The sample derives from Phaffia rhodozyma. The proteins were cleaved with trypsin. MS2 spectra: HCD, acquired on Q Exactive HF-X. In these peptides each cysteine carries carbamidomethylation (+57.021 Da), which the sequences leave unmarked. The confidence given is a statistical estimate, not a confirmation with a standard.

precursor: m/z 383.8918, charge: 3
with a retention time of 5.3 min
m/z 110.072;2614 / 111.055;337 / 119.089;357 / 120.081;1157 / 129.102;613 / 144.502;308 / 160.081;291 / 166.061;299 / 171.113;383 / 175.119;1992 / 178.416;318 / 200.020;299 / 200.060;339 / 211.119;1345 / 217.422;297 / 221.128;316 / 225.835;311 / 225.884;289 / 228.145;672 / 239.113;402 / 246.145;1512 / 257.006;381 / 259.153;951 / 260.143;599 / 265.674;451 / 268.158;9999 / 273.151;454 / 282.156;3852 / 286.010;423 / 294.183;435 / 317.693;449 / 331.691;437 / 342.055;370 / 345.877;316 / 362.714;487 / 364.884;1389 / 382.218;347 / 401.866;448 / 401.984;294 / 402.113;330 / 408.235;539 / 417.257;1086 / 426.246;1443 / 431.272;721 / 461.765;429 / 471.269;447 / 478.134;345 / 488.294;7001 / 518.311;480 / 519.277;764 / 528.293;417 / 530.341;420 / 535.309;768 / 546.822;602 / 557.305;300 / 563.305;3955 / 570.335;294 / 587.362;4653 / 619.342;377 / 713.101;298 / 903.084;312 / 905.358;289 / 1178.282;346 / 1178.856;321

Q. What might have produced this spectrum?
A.
* ARPTHVAK[GG]R 99%

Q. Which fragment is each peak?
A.
m/z 488.294: y3
m/z 587.362: y4
m/z 563.305: b5
m/z 282.156: b5^2
m/z 110.072: immonium H
m/z 175.119: y1
m/z 426.246: b4
m/z 211.119: b2-NH3
m/z 417.257: y2
m/z 535.309: a5
m/z 228.145: b2
m/z 408.235: b4-H2O
m/z 362.714: y5^2
m/z 273.151: b5-H2O^2
m/z 471.269: y3-NH3
m/z 331.691: b6^2
m/z 294.183: y4^2
m/z 461.765: y7^2
m/z 239.113: int TH
m/z 171.113: int VA
m/z 570.335: y4-NH3

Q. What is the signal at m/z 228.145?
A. The peak at m/z 228.145 is the ion b2, which here means the first 2 residues (AR), charge 1+.

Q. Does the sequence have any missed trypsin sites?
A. It has none.